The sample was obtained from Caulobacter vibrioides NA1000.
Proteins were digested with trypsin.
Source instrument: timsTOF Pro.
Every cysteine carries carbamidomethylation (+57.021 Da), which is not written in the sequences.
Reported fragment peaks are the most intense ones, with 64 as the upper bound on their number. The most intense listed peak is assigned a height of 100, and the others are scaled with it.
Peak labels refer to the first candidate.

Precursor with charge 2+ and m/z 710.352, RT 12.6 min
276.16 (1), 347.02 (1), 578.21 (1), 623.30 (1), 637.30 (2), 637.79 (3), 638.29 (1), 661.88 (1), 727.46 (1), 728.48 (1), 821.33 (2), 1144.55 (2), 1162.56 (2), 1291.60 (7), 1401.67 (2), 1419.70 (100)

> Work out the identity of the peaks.
276.16 = y2, 1162.56 = y9, 1291.60 = y10, 578.21 = b4, 821.33 = b6, 1144.55 = b9, 637.30 = b10 2+, 637.79 = y10-NH3 2+, 1419.70 = prec

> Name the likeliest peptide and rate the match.
KECCDKPLLEK
Chance of being right: 99%

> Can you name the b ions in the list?
b4, b6, b9 and b10.